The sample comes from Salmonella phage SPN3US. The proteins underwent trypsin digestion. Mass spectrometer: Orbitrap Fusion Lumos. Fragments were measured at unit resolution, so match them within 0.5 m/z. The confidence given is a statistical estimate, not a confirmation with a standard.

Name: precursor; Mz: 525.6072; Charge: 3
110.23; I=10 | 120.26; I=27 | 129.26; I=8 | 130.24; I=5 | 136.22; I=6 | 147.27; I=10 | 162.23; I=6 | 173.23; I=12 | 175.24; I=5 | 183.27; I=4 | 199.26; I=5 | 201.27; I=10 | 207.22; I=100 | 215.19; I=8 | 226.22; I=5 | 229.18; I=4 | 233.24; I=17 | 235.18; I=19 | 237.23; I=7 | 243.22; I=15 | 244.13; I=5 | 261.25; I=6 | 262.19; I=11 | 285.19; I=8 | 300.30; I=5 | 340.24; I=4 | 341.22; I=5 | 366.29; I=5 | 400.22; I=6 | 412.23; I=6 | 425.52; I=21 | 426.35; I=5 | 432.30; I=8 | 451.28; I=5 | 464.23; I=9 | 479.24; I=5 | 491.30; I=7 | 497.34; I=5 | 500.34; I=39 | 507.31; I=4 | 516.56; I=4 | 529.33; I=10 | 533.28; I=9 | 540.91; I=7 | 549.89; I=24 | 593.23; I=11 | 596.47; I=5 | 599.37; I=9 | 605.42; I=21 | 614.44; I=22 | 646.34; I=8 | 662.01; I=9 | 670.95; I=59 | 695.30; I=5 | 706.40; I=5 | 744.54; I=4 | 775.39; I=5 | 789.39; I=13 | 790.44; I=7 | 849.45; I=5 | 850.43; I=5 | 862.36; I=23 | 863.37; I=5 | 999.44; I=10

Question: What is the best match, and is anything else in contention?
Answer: {"SFIEVHSEITGLDK": 0.99}

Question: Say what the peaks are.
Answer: {"imm(H)": 110.23, "imm(F)": 120.26, "y1": 147.27, "a2": 207.22, "b2": 235.18, "y2": 262.19, "y4": 432.30, "y9++": 500.34, "y5": 533.28, "y10++": 549.89, "y11-H2O++": 605.42, "y11++": 614.44, "y6": 646.34, "y12-H2O++": 662.01, "y12++": 670.95, "b6-H2O": 695.30, "y13++": 744.54, "y7": 775.39, "y8": 862.36, "y8 isotope": 863.37, "y9": 999.44}

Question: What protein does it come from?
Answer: Putative virion structural protein 24 (SPN3US_0255, G5DEZ8), residues 78 to 91.

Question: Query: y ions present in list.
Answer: y1, y2, y4, y5, y6, y7, y8, y9, y10, y11, y12 and y13.